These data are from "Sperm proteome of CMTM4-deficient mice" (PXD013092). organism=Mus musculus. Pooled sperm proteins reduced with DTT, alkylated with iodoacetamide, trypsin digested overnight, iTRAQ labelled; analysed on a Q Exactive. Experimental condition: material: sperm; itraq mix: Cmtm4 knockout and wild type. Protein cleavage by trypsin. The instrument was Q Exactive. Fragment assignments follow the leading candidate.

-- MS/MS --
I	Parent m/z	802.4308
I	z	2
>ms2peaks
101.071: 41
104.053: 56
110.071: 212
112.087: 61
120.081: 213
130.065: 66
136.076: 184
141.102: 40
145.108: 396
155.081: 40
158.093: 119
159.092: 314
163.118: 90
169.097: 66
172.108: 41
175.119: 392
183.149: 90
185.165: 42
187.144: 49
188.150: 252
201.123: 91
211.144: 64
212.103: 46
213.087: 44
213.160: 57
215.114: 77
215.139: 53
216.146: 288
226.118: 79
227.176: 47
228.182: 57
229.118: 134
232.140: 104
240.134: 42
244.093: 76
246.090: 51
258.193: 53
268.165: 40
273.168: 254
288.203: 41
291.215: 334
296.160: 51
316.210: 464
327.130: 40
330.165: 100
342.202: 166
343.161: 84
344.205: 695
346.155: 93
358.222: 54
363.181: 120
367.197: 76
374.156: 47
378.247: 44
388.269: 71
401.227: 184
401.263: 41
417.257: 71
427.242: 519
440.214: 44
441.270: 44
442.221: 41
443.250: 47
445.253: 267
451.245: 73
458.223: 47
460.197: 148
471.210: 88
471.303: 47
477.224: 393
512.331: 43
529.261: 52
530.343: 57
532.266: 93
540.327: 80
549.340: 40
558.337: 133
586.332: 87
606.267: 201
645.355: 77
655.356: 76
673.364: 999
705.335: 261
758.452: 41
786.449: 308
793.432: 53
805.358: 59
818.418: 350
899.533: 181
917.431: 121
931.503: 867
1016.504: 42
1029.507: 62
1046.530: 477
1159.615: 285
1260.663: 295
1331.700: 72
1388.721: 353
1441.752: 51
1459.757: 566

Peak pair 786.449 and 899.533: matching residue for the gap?
Gap of 113.084 observed, consistent with residue mass 113.084 for leucine or isoleucine (L/I).

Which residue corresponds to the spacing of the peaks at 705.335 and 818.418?
The gap amounts to 113.083; the matching residue is leucine or isoleucine (L/I) at residue mass 113.084.

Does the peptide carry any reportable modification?
Yes, it has an iTRAQ 4-plex tag on the N-terminus.

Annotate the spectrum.
673.364 = b6 | 931.503 = y8 | 344.205 = b3 | 427.242 = b4-H2O | 1046.530 = y9 | 316.210 = a3 | 145.108 = intact tag | 477.224 = y4 | 175.119 = y1 | 1388.721 = y13 | 818.418 = y7 | 786.449 = b7 | 1260.663 = y11 | 216.146 = b1 | 1159.615 = y10 | 445.253 = b4 | 705.335 = y6 | 273.168 = b2 | 188.150 = a1 | 606.267 = y5 | 899.533 = b8 | 342.202 = int. LDI | 460.197 = y4-NH3 | 229.118 = int. LD | 558.337 = b5 | 363.181 = y3 | 158.093 = y1-NH3 | 232.140 = y2 | 330.165 = int. TLD | 346.155 = y3-NH3 | 201.123 = int. LD-CO | 343.161 = int. VEN | 540.327 = b5-H2O | 215.114 = y2-NH3 | 244.093 = int. EN | 655.356 = b6-H2O | 1331.700 = y12 | 417.257 = a4 | 1029.507 = y9-NH3 | 112.087 = imm R-NH3 | 213.160 = int. LV | 530.343 = a5 | 104.053 = imm M | 215.139 = int. TL | 793.432 = precursor-H2O²⁺ | 246.090 = int. NM | 187.144 = int. TL-CO | 227.176 = int. IL | 443.250 = int. TLDI | 441.270 = int. DILV | 185.165 = int. LV-CO | 758.452 = a7

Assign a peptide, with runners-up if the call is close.
1) [iTRAQ4plex]-AGATLDILVENMGR (0.99)

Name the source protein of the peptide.
Beta-galactosidase (Glb1, P23780), residues 471 to 484; number of other genes with the same peptide: 2.